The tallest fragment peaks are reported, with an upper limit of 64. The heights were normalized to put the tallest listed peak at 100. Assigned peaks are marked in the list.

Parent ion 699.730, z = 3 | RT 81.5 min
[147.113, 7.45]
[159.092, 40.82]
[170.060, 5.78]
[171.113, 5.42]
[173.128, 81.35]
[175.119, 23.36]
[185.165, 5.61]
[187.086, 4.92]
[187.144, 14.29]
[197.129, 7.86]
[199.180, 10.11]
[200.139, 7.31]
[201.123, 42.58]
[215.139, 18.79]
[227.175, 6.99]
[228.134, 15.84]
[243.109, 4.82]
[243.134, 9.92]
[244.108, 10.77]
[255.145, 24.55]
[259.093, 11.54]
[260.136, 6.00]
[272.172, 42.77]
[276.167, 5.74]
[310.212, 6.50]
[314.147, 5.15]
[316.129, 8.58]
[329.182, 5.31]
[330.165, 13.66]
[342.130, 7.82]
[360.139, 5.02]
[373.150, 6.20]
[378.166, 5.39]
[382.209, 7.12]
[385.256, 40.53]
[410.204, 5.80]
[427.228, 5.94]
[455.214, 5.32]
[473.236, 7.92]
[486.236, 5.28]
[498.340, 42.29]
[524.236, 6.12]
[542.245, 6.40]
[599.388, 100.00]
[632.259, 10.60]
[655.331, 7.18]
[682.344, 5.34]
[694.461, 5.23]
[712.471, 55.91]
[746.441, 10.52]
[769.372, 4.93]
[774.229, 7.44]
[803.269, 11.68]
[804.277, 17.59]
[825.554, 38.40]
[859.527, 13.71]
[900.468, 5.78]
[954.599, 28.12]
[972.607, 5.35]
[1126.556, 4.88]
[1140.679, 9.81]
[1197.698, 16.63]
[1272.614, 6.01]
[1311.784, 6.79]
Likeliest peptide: unknown

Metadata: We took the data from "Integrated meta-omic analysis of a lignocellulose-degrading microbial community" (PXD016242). Sample details: organism: SEM1b microbial consortium (Ruminiclostridium thermocellum, Coprothermobacter proteolyticus, Methanothermobacter thermautotrophicus and others); material: cells from culture; medium: spruce cellulose medium; time: 23 h. The proteins had been digested by trypsin. Mass spectrometer: Q Exactive. Fragmentation method: HCD.